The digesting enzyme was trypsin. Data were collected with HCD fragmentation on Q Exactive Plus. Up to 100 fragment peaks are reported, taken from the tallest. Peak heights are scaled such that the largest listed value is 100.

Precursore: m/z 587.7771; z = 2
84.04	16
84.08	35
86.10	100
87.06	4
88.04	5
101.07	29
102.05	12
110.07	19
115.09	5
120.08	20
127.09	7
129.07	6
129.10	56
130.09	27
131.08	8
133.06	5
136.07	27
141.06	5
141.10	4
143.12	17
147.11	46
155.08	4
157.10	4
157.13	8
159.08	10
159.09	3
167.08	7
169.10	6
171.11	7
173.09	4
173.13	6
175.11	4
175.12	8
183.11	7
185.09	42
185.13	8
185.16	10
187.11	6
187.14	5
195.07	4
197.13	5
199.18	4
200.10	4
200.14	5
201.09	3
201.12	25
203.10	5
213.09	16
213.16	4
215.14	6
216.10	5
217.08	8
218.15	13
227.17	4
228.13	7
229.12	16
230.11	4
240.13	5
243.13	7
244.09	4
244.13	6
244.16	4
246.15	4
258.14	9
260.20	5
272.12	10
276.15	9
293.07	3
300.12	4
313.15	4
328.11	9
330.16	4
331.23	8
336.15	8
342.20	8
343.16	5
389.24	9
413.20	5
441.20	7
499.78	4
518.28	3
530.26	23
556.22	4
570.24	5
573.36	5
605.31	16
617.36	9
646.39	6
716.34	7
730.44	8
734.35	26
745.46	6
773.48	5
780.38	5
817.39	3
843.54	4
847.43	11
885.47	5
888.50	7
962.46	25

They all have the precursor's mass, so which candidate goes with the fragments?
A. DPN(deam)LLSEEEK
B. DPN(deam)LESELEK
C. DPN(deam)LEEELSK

Option B. b and y ions with a match: 9 for A, 12 for B and 10 for C.

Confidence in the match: very strong, 99%
Peak annotations: 147.11: y1 +K, 276.15: y2 +E, 389.24: y3 +L, 605.31: y5 +SE, 734.35: y6 +E, 847.43: y7 +L, 962.46: y8 +N(deam), 530.26: y9^2 +P, 213.09: b2 +DP, 328.11: b3 +N(deam), 441.20: b4 +L, 570.24: b5 +E, 129.10: y1-H2O, 130.09: y1-NH3, 258.14: y2-H2O, 716.34: y6-H2O, 195.07: b2-H2O, 88.04: a1, 185.09: a2, 300.12: a3, 413.20: a4, 330.16: internal-LES, 84.04: Imm-E-H2O, 84.08: Imm-K-NH3, 86.10: Imm-L/I, 102.05: Imm-E